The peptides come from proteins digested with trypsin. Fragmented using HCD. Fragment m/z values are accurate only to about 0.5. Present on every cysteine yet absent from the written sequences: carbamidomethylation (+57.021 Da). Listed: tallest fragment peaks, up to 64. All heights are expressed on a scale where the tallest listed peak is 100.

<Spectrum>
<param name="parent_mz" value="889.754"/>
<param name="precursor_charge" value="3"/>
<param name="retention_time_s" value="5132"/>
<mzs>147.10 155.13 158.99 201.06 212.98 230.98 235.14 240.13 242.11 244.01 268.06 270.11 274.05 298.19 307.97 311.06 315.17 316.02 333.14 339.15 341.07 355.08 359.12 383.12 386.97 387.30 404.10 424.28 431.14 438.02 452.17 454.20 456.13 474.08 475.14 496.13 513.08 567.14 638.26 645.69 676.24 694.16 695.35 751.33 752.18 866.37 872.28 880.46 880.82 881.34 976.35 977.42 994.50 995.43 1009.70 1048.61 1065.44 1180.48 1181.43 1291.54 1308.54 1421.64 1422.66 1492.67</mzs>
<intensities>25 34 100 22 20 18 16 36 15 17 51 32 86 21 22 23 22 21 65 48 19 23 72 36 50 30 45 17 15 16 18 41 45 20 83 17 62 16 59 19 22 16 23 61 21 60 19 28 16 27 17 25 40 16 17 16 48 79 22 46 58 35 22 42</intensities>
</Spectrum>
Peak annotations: y1 +K = 147.10, y3 +GE = 333.14, y4 +A = 404.10, y5 +A = 475.14, y6 +Y = 638.26, y7 +L = 751.33, y8 +D = 866.37, y9 +Q = 994.50, y10 +A = 1065.44, y11 +D = 1180.48, y12 +Q = 1308.54, y13 +L = 1421.64, y14 +A = 1492.67, y17(2+) +PGL = 880.46, b1 +[+43.0058]-D = 158.99, b2 +D = 274.05, b3 +L = 386.97, b4 +S = 474.08, b6 +GY = 694.16, y3-18 = 315.17, y9-18 = 976.35, y9-17 = 977.42, y12-18(2+) = 645.69, b4-18 = 456.13, b6-18 = 676.24, a3 = 359.12, y7 13C = 752.18, y9 13C = 995.43, y11 13C = 1181.43, y13 13C = 1422.66
Candidates, best first:
- [+43.0058]-DDLSGYVDPGLALQDAQDLYAAGEK - 80%